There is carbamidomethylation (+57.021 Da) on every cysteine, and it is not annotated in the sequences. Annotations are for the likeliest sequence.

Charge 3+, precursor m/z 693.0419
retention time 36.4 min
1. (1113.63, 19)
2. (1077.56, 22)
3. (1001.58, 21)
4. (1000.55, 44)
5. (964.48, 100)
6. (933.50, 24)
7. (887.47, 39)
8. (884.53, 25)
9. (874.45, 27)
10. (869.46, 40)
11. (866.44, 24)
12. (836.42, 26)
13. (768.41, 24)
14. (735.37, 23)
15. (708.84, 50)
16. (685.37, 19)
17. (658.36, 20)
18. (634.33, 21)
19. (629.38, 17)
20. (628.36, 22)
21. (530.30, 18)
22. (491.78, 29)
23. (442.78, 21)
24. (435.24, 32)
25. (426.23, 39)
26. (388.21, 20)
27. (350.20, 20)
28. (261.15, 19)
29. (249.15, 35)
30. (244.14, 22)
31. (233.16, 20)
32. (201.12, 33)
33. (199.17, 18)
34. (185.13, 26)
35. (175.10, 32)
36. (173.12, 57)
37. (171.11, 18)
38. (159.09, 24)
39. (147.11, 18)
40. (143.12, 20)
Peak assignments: {"964.48": "y9", "1000.55": "b9", "869.46": "b8-H2O", "887.47": "b8", "435.24": "b8-H2O++", "491.78": "b9-H2O++", "836.42": "y7", "768.41": "b7-H2O", "735.37": "y6", "1077.56": "y10", "628.36": "b5", "634.33": "y5", "350.20": "b6++", "1113.63": "b10", "147.11": "y1"}
Peptide candidates:
* RQPFVASTLLGATTMDQLK, probability 99%
Error: +0.1 ppm
Share of listed intensity explained: 43%
Protein match: Protein tas (tas, P0A9T4)
Location: 298-316

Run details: Sample origin: Escherichia coli. Cells lysed by homogenizer and sonication; aggregate pellet washed with Triton X-100/deoxycholate, solubilized in 8 M urea, reduced, alkylated, trypsin digested, C18 cleaned; nano-LC C18 reverse phase, Q Exactive HF positive mode DDA top 10. Recorded for this sample: material: cells; extract: insoluble protein aggregates (detergent-washed pellet). Enzyme: trypsin. The data come from Q Exactive HF.